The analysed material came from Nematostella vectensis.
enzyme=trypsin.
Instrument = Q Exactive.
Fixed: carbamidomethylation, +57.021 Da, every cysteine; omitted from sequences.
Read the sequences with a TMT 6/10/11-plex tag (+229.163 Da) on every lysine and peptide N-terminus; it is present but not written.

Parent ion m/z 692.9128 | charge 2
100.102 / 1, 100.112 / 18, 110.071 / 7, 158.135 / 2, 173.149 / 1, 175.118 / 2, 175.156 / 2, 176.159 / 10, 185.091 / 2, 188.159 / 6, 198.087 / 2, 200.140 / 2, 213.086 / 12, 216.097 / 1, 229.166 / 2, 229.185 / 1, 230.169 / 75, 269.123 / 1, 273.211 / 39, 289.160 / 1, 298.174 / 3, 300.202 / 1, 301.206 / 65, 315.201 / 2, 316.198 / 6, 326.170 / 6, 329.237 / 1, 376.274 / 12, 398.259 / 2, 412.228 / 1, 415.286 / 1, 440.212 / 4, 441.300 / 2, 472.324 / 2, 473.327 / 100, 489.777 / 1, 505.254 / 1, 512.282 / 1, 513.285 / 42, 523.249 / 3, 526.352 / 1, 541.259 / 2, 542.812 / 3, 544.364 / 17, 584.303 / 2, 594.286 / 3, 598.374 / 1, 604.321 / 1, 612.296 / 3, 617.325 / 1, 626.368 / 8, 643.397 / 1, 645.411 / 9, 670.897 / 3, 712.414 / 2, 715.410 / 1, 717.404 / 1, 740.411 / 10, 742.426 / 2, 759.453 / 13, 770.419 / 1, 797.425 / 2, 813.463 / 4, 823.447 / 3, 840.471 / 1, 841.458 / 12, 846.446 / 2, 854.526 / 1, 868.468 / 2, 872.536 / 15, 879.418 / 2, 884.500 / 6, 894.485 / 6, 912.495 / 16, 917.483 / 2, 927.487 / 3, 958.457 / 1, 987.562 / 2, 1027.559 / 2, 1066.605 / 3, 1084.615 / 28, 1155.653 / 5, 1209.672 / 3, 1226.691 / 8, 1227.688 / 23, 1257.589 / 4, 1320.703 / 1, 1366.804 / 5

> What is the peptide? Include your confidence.
APDINTAPK
Reliability: very high, 99%

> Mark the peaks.
m/z 185.091: internal PD-CO
m/z 198.087: internal NT-H2O
m/z 213.086: internal PD
m/z 216.097: internal NT
m/z 230.169: intact tag
m/z 273.211: a1
m/z 301.206: b1
m/z 326.170: internal PDI
m/z 376.274: y1
m/z 398.259: b2
m/z 440.212: internal PDIN
m/z 473.327: y2
m/z 513.285: b3
m/z 526.352: y3-H2O
m/z 541.259: internal PDINT
m/z 542.812: y8++
m/z 544.364: y3
m/z 598.374: a4
m/z 612.296: internal PDINTA
m/z 626.368: b4
m/z 645.411: y4
m/z 712.414: a5
m/z 740.411: b5
m/z 742.426: y5-NH3
m/z 759.453: y5
m/z 813.463: a6
m/z 823.447: b6-H2O
m/z 841.458: b6
m/z 854.526: y6-H2O
m/z 872.536: y6
m/z 884.500: a7
m/z 894.485: b7-H2O
m/z 912.495: b7
m/z 987.562: y7
m/z 1066.605: y8-H2O
m/z 1084.615: y8

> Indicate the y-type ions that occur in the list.
y1, y2, y3, y4, y5, y6, y7 and y8.

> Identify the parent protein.
Dystroglycan 1 (NEMVEDRAFT_v1g244701, A7SEJ5), residues 1420 to 1428.